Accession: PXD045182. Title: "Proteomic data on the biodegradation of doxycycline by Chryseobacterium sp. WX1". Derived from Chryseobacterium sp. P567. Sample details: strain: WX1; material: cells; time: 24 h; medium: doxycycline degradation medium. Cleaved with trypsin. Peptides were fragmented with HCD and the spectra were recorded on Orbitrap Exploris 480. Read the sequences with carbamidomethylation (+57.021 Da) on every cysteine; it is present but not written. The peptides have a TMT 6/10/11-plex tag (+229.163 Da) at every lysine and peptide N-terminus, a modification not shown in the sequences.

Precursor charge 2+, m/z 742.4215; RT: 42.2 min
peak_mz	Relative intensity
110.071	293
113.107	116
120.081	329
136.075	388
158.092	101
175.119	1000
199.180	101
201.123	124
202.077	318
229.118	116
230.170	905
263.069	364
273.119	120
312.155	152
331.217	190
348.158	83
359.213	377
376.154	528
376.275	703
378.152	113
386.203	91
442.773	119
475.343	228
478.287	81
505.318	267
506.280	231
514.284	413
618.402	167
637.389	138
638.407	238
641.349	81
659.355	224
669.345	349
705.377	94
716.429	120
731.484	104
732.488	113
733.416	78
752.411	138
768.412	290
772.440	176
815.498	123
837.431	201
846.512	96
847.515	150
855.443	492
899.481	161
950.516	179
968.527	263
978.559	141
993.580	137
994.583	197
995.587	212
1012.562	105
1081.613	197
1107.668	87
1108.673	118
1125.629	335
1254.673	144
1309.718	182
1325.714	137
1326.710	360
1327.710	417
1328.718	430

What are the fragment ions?
imm(F) = 120.081; imm(Y) = 136.075; y(1)-NH3 = 158.092; y(1) = 175.119; cleaved tag = 230.170; y(2)-NH3 = 273.119; a(1) = 331.217; b(1) = 359.213; y(3)-NH3 = 386.203; a(2) = 478.287; b(2) = 506.280; a(3) = 641.349; b(3) = 669.345; y(6) = 716.429; p-H2O++ = 733.416; b(4) = 768.412; y(7) = 815.498; b(5)-H2O = 837.431; b(5) = 855.443; b(6)-H2O = 950.516; b(6) = 968.527; y(8) = 978.559; b(7) = 1081.613; y(9) = 1125.629; b(9) = 1309.718

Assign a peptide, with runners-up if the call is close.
{"EFYVSILLDR": "almost certain"}

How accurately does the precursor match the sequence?
Compared with the calculated m/z (742.4215), the error amounts to 0.0 ppm.

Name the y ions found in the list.
y1, y6, y7, y8 and y9.